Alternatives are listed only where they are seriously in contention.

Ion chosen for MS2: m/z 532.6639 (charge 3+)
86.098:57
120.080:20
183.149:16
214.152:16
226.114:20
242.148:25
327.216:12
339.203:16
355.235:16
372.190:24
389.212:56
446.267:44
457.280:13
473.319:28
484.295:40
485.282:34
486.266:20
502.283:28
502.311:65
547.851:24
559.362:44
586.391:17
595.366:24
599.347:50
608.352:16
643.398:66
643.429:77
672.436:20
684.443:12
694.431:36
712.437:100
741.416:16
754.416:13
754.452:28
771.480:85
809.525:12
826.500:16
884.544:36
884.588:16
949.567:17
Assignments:
- 586.391: y6
- 771.480: y8
- 884.544: y9
- 547.851: y11(2+)
- 242.148: b2
- 389.212: b3
- 502.311: b4
- 599.347: b5
- 712.437: b6
- 754.452: y8-17
- 372.190: b3-17
- 484.295: b4-18
- 485.282: b4-17
- 694.431: b6-18
- 214.152: a2
- 684.443: a6
- 355.235: internal-ILQ
- 86.098: imm(L/I)
- 120.080: imm(F)
Possible identities:
  QIFIPILQGLALAAK	very strong, 99%
Modified residues: none
Elemental formula: C77H130N18O18
Intensity explained: 58%
Bond coverage: 7 of 14
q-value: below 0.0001
Protein: Ubiquitin conjugation factor E4 B (UBE4B, O95155)
Location: 518-532
Taxon: Homo sapiens
Neutral mass: 1594.970 Da
Residues whose order the peaks leave open: Q1-I2, Q8-G9, L10-K15

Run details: Origin (species): Homo sapiens. Enzyme: trypsin. Instrument of acquisition: TripleTOF 5600.